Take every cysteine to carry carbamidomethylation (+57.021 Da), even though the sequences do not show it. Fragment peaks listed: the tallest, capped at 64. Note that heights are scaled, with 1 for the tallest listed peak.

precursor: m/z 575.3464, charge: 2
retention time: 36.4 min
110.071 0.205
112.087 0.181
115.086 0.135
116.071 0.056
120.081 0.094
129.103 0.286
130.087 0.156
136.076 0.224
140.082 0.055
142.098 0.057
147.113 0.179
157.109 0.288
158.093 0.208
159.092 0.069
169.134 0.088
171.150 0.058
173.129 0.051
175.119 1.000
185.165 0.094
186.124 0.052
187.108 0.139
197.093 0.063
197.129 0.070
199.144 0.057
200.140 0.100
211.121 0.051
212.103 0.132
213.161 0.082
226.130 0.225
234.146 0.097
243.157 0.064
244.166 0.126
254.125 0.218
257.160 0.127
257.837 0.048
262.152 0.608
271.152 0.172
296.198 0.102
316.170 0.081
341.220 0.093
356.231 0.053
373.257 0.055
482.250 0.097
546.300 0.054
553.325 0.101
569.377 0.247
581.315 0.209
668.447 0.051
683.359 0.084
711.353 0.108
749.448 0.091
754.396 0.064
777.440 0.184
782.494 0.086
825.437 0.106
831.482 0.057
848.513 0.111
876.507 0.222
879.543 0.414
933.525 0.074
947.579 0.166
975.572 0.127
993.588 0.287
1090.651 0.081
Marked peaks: 175.119 (y1), 373.257 (y3), 569.377 (y5), 668.447 (y6), 782.494 (y7), 879.543 (y8), 993.588 (y9), 271.152 (b2), 482.250 (b4), 581.315 (b5), 777.440 (b7), 876.507 (b8), 975.572 (b9), 157.109 (y1-H2O), 158.093 (y1-NH3), 257.160 (y2-NH3), 356.231 (y3-NH3), 254.125 (b2-NH3), 243.157 (a2), 553.325 (a5), 749.448 (a7), 848.513 (a8), 947.579 (a9), 169.134 (int(VP-CO)), 171.150 (int(VV-CO)), 197.129 (int(VP)), 199.144 (int(VV)), 212.103 (int(NP)), 296.198 (int(VPV)), 112.087 (immonium R-NH3)
Putative peptide: RNPNVPVVVR - 99%
Modifications: none
Mass error: +0.4 ppm
Intensity explained: 57%
From protein: Pleckstrin homology domain-containing family A member 7 (PLEKHA7, Q6IQ23)
Location: 159-168
Species: Homo sapiens
Observed mass: 1148.678 Da
Residues whose order the peaks leave open: P6-V7

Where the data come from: Sample source (organism): Homo sapiens. Experimental condition: clinical group: histologically normal; time: adult; material: liver; extract: basic reversed-phase peptide fractionation; method: basic reversed-phase fractionation, LTQ Orbitrap Elite; fraction: 02. The enzyme used for digestion was trypsin. Dissociation method: HCD.